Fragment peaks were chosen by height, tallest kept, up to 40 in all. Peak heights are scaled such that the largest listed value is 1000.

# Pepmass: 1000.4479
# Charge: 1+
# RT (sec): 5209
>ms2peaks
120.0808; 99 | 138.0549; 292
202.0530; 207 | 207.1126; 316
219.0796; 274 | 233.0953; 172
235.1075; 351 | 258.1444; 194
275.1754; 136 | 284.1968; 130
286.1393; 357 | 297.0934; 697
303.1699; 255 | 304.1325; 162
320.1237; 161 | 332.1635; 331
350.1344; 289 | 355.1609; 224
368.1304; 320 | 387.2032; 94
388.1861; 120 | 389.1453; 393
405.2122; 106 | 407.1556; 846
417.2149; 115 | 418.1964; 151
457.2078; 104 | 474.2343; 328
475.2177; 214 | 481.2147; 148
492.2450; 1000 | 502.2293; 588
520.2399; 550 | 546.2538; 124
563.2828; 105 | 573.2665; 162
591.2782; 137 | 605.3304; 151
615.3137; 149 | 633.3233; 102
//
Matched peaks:
- 297.0934: y2
- 368.1304: y3
- 481.2147: y4
- 235.1075: b2
- 350.1344: b3
- 407.1556: b4
- 520.2399: b5
- 633.3233: b6
- 233.0953: y2-CH4SO
- 304.1325: y3-CH4SO
- 417.2149: y4-CH4SO
- 389.1453: b4-H2O
- 502.2293: b5-H2O
- 615.3137: b6-H2O
- 207.1126: a2
- 492.2450: a5
- 605.3304: a6
- 219.0796: int AM[Oxidation]
- 284.1968: int GII
- 286.1393: int DGI
- 320.1237: int FDG
- 332.1635: int IAM[Oxidation]
- 120.0808: immonium F
Sequence: SFDGIIAM[Oxidation]M, probability 0.65; else SFDGIIAMM[Oxidation], probability 0.35
Positional isomers that this scan does not fully resolve.
Source protein: Transcription elongation factor SPT4 (SUPT4H1, P63272); Protein's organism: Homo sapiens; Observed mass: 999.441 Da

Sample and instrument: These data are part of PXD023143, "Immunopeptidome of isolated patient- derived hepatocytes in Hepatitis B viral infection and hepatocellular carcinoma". The sample derives from Homo sapiens. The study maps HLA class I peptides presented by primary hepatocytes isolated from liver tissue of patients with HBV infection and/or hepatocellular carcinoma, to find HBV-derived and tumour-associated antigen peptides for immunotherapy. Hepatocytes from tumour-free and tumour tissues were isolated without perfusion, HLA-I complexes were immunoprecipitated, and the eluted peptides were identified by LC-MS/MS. The experiment did not involve protease digestion of the sample. Mass spectrometer Orbitrap Fusion Lumos, fragmentation HCD.